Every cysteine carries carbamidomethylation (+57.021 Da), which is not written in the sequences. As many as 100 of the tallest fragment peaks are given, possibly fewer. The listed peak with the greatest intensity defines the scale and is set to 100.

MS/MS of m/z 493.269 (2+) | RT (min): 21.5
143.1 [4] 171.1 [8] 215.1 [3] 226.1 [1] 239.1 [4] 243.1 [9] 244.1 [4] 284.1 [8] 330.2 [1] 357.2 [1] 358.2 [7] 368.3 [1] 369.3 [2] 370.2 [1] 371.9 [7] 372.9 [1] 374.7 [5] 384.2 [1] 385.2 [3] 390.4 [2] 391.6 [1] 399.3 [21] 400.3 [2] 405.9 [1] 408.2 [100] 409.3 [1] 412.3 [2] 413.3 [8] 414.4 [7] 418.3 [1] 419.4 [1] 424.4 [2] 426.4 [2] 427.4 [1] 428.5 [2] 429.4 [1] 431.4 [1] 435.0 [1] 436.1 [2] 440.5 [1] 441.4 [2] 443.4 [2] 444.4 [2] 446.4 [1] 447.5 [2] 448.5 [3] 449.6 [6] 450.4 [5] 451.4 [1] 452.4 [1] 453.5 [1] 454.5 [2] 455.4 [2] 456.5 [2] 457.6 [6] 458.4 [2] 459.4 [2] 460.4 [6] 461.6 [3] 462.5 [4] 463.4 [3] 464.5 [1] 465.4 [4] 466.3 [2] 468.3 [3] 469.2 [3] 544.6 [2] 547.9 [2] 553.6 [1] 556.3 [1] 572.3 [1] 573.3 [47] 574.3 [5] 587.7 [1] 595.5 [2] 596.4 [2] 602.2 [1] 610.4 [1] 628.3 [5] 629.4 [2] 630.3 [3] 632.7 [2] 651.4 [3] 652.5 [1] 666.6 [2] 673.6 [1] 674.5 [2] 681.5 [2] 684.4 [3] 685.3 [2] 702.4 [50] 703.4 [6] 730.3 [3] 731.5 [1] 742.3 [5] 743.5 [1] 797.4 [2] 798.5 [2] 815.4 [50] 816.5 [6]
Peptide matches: {"AVIESQNPK": "99%"}
PTMs: none | Formula: C42H72N12O15 | Theoretical neutral mass: 984.5240 Da | Intensity explained: 67% | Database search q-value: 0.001 | Taxon: Mesomycoplasma hyopneumoniae | Observed mass: 984.523 Da | Order not shown by the fragments: A1-V2, S5-Q6, P8-K9
Fragment ions: {"a2": 143.1, "b2": 171.1, "b3": 284.1, "y3": 358.2, "a4": 385.2, "y7-H2O²⁺": 399.3, "y7²⁺": 408.2, "b4": 413.3, "y4-H2O": 468.3, "y4-NH3": 469.2, "y5": 573.3, "y5 isotope": 574.3, "b6": 628.3, "b6 isotope": 629.4, "y6-H2O": 684.4, "y6": 702.4, "y6 isotope": 703.4, "b7": 742.3, "b7 isotope": 743.5, "y7-H2O": 797.4, "y7": 815.4, "y7 isotope": 816.5}

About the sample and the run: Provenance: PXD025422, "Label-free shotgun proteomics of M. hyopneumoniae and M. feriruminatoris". Species in the dataset: Mesomycoplasma hyopneumoniae 232 and Mycoplasma feriruminatoris. Conditions of this sample: strain: 232; material: cells; medium: Hayflick medium without glucose with 0.5% sodium pyruvate; time: 48 h growth. The enzyme used for digestion was trypsin. Fragmentation was carried out by CID, with LTQ Orbitrap Velos as the instrument. Expect fragment mass errors of up to 0.5 m/z.